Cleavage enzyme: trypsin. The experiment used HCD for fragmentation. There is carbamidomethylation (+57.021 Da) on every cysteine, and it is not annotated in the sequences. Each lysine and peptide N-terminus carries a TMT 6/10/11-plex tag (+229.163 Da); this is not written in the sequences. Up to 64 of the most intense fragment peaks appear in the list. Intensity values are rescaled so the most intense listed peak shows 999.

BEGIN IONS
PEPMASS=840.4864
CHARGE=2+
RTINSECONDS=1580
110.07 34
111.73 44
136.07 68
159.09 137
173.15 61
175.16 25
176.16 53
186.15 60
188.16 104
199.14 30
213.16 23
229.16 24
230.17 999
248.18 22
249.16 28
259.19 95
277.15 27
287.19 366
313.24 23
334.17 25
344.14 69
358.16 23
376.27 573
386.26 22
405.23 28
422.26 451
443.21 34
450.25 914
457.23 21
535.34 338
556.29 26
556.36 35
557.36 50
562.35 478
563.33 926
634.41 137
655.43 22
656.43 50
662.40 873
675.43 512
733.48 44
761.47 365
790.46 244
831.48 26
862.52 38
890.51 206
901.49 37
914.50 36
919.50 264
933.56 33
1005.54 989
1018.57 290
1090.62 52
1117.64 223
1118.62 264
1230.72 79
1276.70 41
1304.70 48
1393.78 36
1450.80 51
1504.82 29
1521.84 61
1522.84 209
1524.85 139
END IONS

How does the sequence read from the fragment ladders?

The precursor has m/z 840.4864 and charge 2+, which gives a neutral mass of 1678.958 Da.

y series, read from the C-terminus, beginning at water plus a proton (19.018):
y1 376.27: +357.25 = K(+229.16)
y2 562.35: +186.08 = W
y3 675.43: +113.08 = L/I
y4 790.46: +115.03 = D
y5 919.50: +129.04 = E
y6 1018.57: +99.07 = V
y7 1117.64: +99.07 = V
y8 1230.72: +113.08 = L/I
y9 1393.78: +163.06 = Y
Difference between MH+ and the last y ion: 286.19 = G with the terminal +229.16

The b ladder begins at 1.007 (a proton) and is read from the N-terminus:
b1 287.19: +286.18 = G with the terminal +229.16
b2 450.25: +163.06 = Y
b3 563.33: +113.08 = L/I
b4 662.40: +99.07 = V
b5 761.47: +99.07 = V
b6 890.51: +129.04 = E
b7 1005.54: +115.03 = D
b8 1118.62: +113.08 = L/I
b9 1304.70: +186.08 = W
From the last b ion up to MH+ less water: 357.25 = K(+229.16)

The peptide that matches is GYIVVEDLWK, with a calculated mass of 1678.970 Da. The steps do not tell L from I, so the letters chosen there are not shown by the ladders.

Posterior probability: 0.99
Explained peaks: 230.17 [whole tag] | 1005.54 [b7] | 563.33 [b3] | 450.25 [b2] | 662.40 [b4] | 376.27 [y1] | 675.43 [y3] | 562.35 [y2] | 422.26 [a2] | 287.19 [b1] | 761.47 [b5] | 535.34 [a3] | 1018.57 [y6] | 919.50 [y5] | 1118.62 [b8] | 790.46 [y4] | 1117.64 [y7] | 890.51 [b6] | 634.41 [a4] | 159.09 [immonium W] | 259.19 [a1] | 1230.72 [y8] | 344.14 [internal VED] | 136.07 [immonium Y] | 1090.62 [a8] | 1304.70 [b9] | 733.48 [a5] | 1276.70 [a9] | 862.52 [a6] | 901.49 [y5-H2O] | 1393.78 [y9] | 443.21 [internal VVED] | 199.14 [internal VV] | 249.16 [internal YI-CO] | 277.15 [internal YI] | 831.48 [precursor-H2O++] | 213.16 [internal IV] | 358.16 [internal EDL] | 457.23 [internal VEDL]